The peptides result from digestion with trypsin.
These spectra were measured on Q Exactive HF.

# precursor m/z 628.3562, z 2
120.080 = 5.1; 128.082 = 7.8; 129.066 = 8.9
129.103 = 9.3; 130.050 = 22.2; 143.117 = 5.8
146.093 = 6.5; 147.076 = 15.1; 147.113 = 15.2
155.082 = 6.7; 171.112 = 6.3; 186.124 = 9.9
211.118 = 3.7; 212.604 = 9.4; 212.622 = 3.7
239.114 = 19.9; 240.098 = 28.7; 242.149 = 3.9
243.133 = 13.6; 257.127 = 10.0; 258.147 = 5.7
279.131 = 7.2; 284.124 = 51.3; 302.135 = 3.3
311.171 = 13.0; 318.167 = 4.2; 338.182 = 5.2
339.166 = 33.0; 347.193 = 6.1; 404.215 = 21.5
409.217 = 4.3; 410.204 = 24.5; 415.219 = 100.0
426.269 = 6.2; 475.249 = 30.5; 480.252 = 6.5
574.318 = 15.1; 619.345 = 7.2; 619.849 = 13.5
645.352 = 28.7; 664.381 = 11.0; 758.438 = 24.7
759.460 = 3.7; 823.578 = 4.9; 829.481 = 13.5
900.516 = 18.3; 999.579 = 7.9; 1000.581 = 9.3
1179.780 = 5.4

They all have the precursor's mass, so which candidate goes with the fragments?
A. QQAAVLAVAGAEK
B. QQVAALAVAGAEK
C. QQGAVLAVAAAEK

The answer is B. Compare the matched b and y ions: 9 for A, 11 for B and 4 for C.

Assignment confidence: high
Matched peaks: int. AG 129.066 | y1-H2O 129.103 | int. VA-CO 143.117 | y1 147.113 | int. VA 171.112 | b2-H2O 239.114 | b2-NH3 240.098 | int. VAA 242.149 | b2 257.127 | y2-H2O 258.147 | b3-H2O 338.182 | b3-NH3 339.166 | y3 347.193 | y4 404.215 | b4-H2O 409.217 | b4-NH3 410.204 | y5 475.249 | b5-H2O 480.252 | y6 574.318 | prec-H2O²⁺ 619.345 | prec-NH3²⁺ 619.849 | y7 645.352 | b7-H2O 664.381 | y8 758.438 | y9 829.481 | y10 900.516 | y11 999.579 | y11 M+1 1000.581